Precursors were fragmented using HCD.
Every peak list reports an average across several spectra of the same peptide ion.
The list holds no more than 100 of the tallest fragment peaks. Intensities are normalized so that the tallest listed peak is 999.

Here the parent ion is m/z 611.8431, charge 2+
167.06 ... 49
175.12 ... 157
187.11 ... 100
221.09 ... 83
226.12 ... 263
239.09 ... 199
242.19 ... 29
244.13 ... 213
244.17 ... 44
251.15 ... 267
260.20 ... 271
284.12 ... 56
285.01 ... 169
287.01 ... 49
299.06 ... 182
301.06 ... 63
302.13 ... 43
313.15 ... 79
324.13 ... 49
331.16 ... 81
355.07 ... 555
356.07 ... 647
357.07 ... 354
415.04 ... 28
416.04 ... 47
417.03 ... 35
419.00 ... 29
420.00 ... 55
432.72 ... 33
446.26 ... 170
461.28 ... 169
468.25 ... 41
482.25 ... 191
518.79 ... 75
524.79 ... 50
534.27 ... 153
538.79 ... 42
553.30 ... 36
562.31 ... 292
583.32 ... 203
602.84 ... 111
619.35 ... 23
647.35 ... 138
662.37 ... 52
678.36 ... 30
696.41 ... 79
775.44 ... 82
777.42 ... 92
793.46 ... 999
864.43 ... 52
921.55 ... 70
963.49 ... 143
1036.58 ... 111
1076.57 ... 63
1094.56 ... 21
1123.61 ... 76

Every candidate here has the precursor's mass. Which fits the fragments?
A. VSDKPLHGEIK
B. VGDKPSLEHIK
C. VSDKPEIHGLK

Option A.

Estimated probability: 99%
Fragment assignments: 187.11 [b2]; 242.19 [y2-H2O]; 244.13 [int DK]; 251.15 [int LH]; 260.20 [y2]; 284.12 [b3-H2O]; 302.13 [b3]; 313.15 [int SDK-H2O]; 324.13 [int HGE]; 331.16 [int SDK]; 446.26 [y4]; 461.28 [y8++]; 482.25 [b9++]; 518.79 [y9++]; 534.27 [int PLHGE]; 538.79 [b10++]; 553.30 [y10-H2O++]; 562.31 [y10++]; 583.32 [y5]; 602.84 [parent-H2O++]; 647.35 [int PLHGEI]; 696.41 [y6]; 775.44 [y7-H2O]; 777.42 [b7]; 793.46 [y7]; 921.55 [y8]; 963.49 [b9]; 1036.58 [y9]; 1076.57 [b10]; 1123.61 [y10]